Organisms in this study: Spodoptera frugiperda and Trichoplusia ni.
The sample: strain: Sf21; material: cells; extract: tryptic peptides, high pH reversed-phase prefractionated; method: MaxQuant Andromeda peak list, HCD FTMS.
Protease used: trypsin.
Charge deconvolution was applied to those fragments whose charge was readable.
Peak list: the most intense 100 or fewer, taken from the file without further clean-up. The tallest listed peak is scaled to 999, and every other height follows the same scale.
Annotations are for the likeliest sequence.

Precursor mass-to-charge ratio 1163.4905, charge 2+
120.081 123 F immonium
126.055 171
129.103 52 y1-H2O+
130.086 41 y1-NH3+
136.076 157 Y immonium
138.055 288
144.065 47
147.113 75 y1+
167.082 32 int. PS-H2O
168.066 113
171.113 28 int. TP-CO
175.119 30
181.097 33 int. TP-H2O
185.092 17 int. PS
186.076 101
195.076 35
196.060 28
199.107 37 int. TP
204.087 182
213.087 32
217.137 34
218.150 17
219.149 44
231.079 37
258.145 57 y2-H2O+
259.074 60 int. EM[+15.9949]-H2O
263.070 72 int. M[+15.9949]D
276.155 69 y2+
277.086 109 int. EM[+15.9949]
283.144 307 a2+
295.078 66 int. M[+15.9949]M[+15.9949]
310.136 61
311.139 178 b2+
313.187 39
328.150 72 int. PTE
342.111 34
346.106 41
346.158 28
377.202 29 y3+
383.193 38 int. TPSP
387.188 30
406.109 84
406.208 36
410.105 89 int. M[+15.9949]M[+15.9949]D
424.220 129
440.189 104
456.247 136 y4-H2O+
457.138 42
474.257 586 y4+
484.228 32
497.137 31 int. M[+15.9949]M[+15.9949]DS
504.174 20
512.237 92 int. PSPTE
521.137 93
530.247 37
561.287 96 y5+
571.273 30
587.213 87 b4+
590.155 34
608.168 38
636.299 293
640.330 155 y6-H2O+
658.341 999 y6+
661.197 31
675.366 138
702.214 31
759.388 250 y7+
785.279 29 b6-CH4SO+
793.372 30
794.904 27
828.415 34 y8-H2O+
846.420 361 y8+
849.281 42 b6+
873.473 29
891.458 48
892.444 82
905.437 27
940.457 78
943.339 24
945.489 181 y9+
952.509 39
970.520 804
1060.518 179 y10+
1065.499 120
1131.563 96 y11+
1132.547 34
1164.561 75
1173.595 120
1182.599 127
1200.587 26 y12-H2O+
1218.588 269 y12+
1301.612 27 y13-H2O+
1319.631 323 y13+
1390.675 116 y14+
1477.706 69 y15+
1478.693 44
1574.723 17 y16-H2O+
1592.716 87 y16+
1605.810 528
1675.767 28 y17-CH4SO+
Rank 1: FYEM[+15.9949]M[+15.9949]DSATSADVSTPSPTEK
Estimated confidence: firm
Modified residues: oxidation on M4 and oxidation on M5; Formula: C97H148N22O40S2; Monoisotopic mass: 2324.9665 Da; Precursor error: -0.0 ppm; Share of listed intensity explained: 56%; Source protein: Rab GTPase-activating protein 1-like isoform X1 (LOC118262448, A0A9R0EFJ2); Position in protein: 129-149; Species: Spodoptera frugiperda; Order taken from the database: F1-Y2, E3-M4